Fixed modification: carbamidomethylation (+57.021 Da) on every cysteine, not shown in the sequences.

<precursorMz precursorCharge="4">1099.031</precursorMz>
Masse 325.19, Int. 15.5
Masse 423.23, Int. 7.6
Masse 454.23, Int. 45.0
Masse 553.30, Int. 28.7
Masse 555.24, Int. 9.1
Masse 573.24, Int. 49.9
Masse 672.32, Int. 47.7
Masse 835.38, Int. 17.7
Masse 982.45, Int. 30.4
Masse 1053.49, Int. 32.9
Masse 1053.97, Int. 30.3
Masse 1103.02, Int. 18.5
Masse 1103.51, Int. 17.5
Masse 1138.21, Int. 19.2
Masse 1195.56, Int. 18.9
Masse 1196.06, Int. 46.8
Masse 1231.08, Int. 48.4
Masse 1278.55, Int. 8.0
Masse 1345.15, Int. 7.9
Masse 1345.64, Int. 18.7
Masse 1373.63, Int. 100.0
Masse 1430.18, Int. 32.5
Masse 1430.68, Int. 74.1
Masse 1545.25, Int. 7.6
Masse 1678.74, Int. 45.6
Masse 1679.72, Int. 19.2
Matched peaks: 1373.63 [y24++]; 1430.68 [y25++ M+1]; 573.24 [b6]; 1231.08 [y21++]; 672.32 [b7]; 1196.06 [y20++ M+1]; 1678.74 [y14]; 454.23 [internal-PQVE]; 1053.49 [y17++]; 1430.18 [y25++]; 982.45 [b9]; 553.30 [internal-PQVEV]; 1195.56 [y20++]; 1103.02 [y18++]; 835.38 [b8]; 325.19 [internal-PQV]; 555.24 [b6-H2O]; 1278.55 [y10]; 1345.15 [y23++]; 423.23 [y3]
Candidates:
#1 SAEVDAVYFPQVEVIGDIANAVWQISEALNDTSHWDFTR | 90%
Theoretical neutral mass: 4392.0975 Da | Explained intensity: 86% | Cleavages seen: 14 of 38 | From protein: Acetolactate synthase (PP_1157, Q877U6) | Precursor neutral mass: 4392.095 Da | Residues the ladder does not order: S1-A6, P10-V14, D17-I18, N20-A21, W23-I25, S26-L29, N30-D36, F37-R39

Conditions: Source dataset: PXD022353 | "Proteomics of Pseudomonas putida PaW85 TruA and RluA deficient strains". Sampled organism(s): Pseudomonas putida KT2440. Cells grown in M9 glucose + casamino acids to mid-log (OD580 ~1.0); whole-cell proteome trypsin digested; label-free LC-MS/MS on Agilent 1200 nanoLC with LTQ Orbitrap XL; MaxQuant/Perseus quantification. Conditions of this sample: strain: PaW85 (KT2440 isogenic); material: whole cells; genotype: rluA deletion; medium: M9 glucose + casamino acids; time: mid-log phase. The protease here was trypsin. Which instrument? LTQ Orbitrap XL.